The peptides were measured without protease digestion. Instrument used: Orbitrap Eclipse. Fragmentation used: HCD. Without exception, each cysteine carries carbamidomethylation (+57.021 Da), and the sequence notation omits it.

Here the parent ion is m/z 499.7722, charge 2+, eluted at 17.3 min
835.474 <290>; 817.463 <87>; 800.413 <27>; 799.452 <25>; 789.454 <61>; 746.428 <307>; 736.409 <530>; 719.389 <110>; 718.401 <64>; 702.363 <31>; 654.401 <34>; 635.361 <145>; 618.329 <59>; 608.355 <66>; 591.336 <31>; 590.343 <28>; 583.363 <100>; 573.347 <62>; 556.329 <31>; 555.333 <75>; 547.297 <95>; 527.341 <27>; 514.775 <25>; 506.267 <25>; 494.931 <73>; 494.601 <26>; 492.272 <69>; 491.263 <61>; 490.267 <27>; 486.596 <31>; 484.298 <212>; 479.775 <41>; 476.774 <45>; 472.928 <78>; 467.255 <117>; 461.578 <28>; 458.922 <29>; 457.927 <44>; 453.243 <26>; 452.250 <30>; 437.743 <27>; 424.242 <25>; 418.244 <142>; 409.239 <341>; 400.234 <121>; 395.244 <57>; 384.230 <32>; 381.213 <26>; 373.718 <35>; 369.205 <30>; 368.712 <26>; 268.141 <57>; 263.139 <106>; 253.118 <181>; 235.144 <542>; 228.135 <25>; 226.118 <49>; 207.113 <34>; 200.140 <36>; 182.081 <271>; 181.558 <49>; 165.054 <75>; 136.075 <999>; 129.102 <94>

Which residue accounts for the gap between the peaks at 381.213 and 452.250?
A residue mass of 71.037, that of alanine (A), matches the observed gap of 71.037.

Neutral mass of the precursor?
997.530 Da; that is (m/z − 1.00728) times 2.

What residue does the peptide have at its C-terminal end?
Tyrosine, written Y.

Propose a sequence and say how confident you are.
YVQRAKAY
Certainty: firm, 99%

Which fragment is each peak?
{"136.075": "imm. Y", "235.144": "a2", "736.409": "y6", "409.239": "b7 2+", "746.428": "b6", "835.474": "y7", "182.081": "y1", "484.298": "int(QRAK)", "253.118": "y2", "418.244": "y7 2+", "400.234": "b7-H2O 2+", "719.389": "y6-NH3", "263.139": "b2", "547.297": "b4", "817.463": "b7", "608.355": "y5", "491.263": "precursor-NH3 2+", "618.329": "b5", "200.140": "int(AK)", "373.718": "b6 2+", "452.250": "y4", "590.343": "a5", "381.213": "y3", "368.712": "y6 2+", "228.135": "int(VQ)", "799.452": "b7-H2O"}

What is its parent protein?
Zinc-alpha-2-glycoprotein (AZGP1, P25311), residues 174 to 181.

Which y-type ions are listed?
y1, y2, y3, y4, y5, y6 and y7.

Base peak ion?
m/z: 136.075 | Ion: imm. Y | Description: the immonium ion of tyrosine

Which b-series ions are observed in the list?
b2, b4, b5, b6 and b7.